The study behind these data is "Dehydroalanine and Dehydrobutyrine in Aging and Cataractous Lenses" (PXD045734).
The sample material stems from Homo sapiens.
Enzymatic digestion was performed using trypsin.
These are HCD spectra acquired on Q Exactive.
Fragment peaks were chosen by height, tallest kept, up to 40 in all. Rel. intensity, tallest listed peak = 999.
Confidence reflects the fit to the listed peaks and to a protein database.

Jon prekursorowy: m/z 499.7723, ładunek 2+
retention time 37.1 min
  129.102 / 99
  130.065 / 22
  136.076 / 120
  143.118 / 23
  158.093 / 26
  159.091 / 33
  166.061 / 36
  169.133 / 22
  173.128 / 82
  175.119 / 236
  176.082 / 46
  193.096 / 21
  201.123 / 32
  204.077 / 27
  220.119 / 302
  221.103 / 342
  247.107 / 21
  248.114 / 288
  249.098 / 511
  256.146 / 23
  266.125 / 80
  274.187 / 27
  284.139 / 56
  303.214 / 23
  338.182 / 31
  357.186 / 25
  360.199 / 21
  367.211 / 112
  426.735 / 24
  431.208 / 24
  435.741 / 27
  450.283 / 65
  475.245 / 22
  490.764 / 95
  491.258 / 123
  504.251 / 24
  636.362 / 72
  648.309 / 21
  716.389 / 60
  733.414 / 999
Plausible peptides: {"QHPWFKR": "very strong"}
PTMs: none; Source protein: Alpha-crystallin A chain (CRYAA, P02489); Protein's organism: Homo sapiens; Precursor neutral mass: 997.530 Da; Stretches of unproven order: none
What each peak is: 158.093 is y1-17, 159.091 is imm(W), 175.119 is y1, 248.114 is b2-18, 249.098 is b2-17, 256.146 is internal-PW-28, 266.125 is b2, 284.139 is internal-PW, 303.214 is y2, 367.211 is y5^2, 431.208 is internal-PWF, 435.741 is y6^2, 450.283 is y3, 490.764 is precursor-18^2, 491.258 is precursor-17^2, 636.362 is y4, 716.389 is y5-17, 733.414 is y5